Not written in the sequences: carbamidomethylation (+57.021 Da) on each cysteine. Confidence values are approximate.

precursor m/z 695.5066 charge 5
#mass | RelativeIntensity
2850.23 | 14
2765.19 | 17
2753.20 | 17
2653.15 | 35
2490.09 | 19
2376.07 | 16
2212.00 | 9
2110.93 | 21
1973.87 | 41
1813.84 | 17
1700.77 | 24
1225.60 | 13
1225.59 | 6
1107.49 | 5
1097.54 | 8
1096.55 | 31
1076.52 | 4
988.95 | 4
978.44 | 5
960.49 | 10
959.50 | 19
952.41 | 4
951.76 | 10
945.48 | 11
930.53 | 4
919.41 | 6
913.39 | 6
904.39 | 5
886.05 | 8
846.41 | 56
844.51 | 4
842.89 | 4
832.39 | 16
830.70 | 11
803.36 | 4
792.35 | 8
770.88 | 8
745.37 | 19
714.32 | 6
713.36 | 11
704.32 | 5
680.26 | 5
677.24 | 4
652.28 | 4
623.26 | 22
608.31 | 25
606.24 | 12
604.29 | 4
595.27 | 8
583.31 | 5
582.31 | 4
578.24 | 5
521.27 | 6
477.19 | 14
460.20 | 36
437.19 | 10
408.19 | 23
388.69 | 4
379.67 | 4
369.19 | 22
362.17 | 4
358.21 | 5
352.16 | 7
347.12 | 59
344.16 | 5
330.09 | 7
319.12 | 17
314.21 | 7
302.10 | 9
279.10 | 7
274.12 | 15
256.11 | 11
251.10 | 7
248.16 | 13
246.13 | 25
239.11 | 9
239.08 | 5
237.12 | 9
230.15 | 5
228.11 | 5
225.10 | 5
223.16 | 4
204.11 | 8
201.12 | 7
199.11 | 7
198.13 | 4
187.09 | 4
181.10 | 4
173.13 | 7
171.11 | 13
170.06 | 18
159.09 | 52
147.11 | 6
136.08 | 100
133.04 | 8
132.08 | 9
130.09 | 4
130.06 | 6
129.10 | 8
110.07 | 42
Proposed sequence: WCIYPTYDYTHCLCDSIEHITHSLCTK [0.99]
Bonds covered: 23 of 26 | Order taken from the database: W1-C2, P5-T6, S16-I17
Peak annotations: 147.11 [y1]; 248.16 [y2]; 408.19 [y3]; 521.27 [y4]; 608.31 [y5]; 745.37 [y6]; 846.41 [y7]; 959.50 [y8]; 1096.55 [y9]; 1225.60 [y10]; 713.36 [y12++]; 770.88 [y13++]; 1700.77 [y14]; 1813.84 [y15]; 1973.87 [y16]; 2110.93 [y17]; 704.32 [y17+++]; 2212.00 [y18]; 792.35 [y19+++]; 2490.09 [y20]; 830.70 [y20+++]; 2653.15 [y21]; 347.12 [b2]; 460.20 [b3]; 623.26 [b4]; 129.10 [y1-H2O]; 130.09 [y1-NH3]; 230.15 [y2-H2O]; 978.44 [y16-H2O++]; 803.36 [b6-H2O]; 319.12 [a2]; 595.27 [a4]; 171.11 [internal PT-CO]; 173.13 [internal SI-CO]; 181.10 [internal PT-H2O]; 199.11 [internal PT]; 201.12 [internal SI]; 225.10 [internal HS]; 239.11 [internal TH]; 246.13 [internal CI-CO]; 251.10 [internal YD-CO]; 274.12 [internal CI]; 279.10 [internal YD]; 344.16 [internal YPT-H2O]; 362.17 [internal YPT]; 437.19 [internal CIY]; 477.19 [internal PTYD]; 110.07 [H immonium]; 133.04 [C(cam) immonium]; 136.08 [Y immonium]; 159.09 [W immonium]

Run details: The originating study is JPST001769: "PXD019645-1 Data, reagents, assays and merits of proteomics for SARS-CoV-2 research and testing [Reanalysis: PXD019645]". Digestion protease: trypsin. Instrument of acquisition: Orbitrap Fusion Lumos.